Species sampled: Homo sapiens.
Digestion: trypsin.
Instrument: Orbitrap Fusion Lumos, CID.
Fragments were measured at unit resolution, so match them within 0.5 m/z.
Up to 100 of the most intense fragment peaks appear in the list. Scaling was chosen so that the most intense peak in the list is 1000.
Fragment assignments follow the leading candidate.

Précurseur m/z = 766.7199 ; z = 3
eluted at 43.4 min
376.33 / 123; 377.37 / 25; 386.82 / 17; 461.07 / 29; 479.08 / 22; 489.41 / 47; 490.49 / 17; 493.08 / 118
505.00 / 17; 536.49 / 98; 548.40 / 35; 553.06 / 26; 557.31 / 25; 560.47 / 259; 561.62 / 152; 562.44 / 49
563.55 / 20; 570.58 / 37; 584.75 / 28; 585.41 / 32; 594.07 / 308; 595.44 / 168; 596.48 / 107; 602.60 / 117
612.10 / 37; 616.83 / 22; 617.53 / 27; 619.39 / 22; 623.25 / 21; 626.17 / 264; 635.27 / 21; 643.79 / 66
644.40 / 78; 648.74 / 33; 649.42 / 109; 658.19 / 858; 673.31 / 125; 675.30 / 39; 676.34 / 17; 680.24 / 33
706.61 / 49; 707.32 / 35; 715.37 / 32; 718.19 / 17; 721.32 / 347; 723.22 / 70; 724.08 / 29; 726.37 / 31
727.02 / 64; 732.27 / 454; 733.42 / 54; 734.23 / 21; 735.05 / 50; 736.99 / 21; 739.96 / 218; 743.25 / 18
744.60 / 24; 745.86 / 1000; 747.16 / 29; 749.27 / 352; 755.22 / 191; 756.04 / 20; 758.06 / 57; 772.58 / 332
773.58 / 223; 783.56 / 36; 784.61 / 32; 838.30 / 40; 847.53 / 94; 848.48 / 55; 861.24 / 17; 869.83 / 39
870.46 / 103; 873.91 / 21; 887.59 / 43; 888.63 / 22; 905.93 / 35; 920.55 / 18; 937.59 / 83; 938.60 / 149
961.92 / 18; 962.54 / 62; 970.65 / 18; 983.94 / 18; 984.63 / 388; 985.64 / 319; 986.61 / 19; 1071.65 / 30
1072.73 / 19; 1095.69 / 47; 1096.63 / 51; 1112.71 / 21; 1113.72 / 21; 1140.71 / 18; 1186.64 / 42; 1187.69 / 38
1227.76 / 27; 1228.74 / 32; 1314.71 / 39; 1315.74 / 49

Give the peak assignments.
376.33	y1
489.41	y2
560.47	y3
772.58	y5
887.59	y6
984.63	y7
1112.71	y8
1227.76	y9
619.39	b4
847.53	b6
1071.65	b8
536.49	b8(2+)
1186.64	b9
594.07	b9(2+)
493.08	y7(2+) or b7(2+)
658.19	y10(2+) or b10(2+)
755.22	b12-H2O(2+) or b12-NH3(2+)
490.49	y2 iso1
848.48	b6 iso1
888.63	y6 iso1
1072.73	b8 iso1
1187.69	b9 iso1

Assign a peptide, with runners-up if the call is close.
(+229.16)-M(+15.99)NGALDHSDQPDPDAIK(+229.16) 99%

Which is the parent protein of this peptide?
CUGBP Elav-like family member 2 (CELF2, O95319), residues 25 to 41.

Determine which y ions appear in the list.
y1, y2, y3, y5, y6, y7, y8 and y9.

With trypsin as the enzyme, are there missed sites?
Zero missed sites.

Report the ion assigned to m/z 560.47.
The ion observed at m/z 560.47 is y3. It represents the last 3 residues (AIK), charge 1+.